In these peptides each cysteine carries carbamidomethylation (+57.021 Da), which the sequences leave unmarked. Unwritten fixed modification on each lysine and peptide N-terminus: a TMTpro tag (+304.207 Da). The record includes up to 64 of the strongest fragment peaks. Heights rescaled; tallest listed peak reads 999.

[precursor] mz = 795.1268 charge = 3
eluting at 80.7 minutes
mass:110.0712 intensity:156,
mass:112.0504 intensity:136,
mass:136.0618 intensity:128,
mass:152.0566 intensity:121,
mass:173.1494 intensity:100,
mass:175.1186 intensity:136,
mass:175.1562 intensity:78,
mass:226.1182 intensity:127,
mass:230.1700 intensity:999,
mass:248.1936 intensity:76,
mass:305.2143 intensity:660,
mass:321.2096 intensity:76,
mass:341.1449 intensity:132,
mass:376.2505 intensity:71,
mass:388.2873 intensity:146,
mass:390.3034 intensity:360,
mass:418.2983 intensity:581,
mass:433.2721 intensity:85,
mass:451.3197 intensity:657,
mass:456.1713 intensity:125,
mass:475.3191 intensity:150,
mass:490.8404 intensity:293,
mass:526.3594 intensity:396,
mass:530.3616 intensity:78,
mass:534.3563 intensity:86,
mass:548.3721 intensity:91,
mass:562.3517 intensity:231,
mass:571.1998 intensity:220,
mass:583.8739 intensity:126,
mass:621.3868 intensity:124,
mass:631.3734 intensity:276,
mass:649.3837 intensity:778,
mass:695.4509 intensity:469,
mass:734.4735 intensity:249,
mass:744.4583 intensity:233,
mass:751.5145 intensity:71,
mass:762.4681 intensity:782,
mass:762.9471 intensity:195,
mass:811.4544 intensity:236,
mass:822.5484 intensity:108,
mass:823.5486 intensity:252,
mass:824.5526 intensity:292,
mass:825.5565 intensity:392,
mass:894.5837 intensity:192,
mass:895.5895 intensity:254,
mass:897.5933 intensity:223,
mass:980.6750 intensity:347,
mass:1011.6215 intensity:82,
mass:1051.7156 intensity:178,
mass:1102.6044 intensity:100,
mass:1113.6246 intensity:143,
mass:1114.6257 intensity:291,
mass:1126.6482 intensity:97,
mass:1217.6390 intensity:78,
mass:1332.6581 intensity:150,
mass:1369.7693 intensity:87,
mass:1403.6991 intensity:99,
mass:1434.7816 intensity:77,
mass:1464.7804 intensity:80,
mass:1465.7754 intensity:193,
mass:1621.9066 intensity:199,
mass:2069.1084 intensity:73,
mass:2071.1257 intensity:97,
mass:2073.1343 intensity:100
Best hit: IGSSLPQDDDAPKK
P(correct): 99%
Mods: only the fixed ones
Theoretical neutral mass: 2382.3576 Da
Error: +0.4 ppm
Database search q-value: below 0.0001
From protein: Transforming acidic coiled-coil-containing protein 2 (TACC2, O95359)
Residues: 2531-2544
Protein's organism: Homo sapiens
Order taken from the database: P6-D8, P12-K13
What each peak is:
  226.1182 PQ internal
  305.2143 tag ion
  341.1449 PQD internal
  390.3034 a1
  418.2983 b1
  451.3197 y1
  456.1713 PQDD internal
  475.3191 b2
  490.8404 y3++
  526.3594 y4++
  530.3616 PK internal
  534.3563 a3
  562.3517 b3
  571.1998 PQDDD internal
  583.8739 y5++
  621.3868 a4
  631.3734 b4-H2O
  649.3837 b4
  734.4735 a5
  744.4583 b5-H2O
  762.4681 b5
  811.4544 y9++
  980.6750 y3
  1051.7156 y4
  1102.6044 b8
  1217.6390 b9
  1332.6581 b10
  1403.6991 b11
  1621.9066 y9

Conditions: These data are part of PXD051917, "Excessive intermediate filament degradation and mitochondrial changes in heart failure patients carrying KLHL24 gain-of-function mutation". Sample origin: Homo sapiens. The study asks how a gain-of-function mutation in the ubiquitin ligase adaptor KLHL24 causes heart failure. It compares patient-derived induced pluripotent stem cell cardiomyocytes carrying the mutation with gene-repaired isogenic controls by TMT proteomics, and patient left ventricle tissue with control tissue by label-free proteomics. The proteins had been digested by trypsin. Fragment spectra were generated by HCD and measured on Orbitrap Exploris 480.